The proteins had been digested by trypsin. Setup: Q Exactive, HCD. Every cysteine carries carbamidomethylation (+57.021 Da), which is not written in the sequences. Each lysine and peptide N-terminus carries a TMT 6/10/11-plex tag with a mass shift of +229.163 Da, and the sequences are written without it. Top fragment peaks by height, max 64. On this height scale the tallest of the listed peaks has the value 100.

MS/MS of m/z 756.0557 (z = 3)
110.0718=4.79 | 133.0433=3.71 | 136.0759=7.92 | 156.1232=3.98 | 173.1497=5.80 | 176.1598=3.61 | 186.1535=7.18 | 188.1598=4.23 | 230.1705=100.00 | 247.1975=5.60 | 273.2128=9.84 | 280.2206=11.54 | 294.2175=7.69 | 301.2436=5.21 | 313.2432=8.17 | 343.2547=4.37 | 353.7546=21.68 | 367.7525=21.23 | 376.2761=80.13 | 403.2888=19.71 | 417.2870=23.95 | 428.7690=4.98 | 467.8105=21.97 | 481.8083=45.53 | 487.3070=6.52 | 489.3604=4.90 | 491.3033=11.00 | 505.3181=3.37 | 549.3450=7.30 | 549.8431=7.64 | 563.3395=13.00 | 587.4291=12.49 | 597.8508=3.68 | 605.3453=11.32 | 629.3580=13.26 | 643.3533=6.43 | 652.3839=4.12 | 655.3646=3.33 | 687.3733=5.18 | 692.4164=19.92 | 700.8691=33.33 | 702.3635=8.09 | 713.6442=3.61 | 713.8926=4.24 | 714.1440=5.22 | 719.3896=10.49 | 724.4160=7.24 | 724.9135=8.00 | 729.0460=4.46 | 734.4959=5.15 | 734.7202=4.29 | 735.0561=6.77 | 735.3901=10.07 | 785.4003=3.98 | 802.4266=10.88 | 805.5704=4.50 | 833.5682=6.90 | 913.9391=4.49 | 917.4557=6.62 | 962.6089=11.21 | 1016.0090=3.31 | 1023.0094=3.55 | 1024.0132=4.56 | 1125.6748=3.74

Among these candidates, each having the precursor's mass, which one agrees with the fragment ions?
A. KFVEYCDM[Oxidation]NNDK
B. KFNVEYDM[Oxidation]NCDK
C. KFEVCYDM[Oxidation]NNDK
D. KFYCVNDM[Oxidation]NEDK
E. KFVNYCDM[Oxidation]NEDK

A
Series b and y, matched ions: 16 for A, 6 for B, 12 for C, 6 for D and 8 for E.

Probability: 99%
Peak labels:
| m/z | ion |
|---|---|
| 230.17 | whole tag |
| 376.28 | y1 |
| 481.81 | b4(2+) |
| 700.87 | b7(2+) |
| 417.29 | b3(2+) |
| 367.75 | b2(2+) |
| 563.34 | b5(2+) |
| 587.43 | b1 |
| 605.35 | y3 |
| 962.61 | b4 |
| 491.30 | y2 |
| 802.43 | y5-64 |
| 719.39 | y4 |
| 735.39 | precursor-64(3+) 2nd isotope |
| 702.36 | y4-17 |
| 136.08 | immonium Y |
| 294.22 | b1(2+) |
| 833.57 | b3 |
| 735.06 | precursor-64(3+) isotope |
| 917.46 | y6-64 |
| 643.35 | b6(2+) |
| 734.50 | b2 |
| 805.57 | a3 |
| 734.72 | precursor-64(3+) |
| 1125.67 | b5 |
| 133.04 | immonium C(cam) |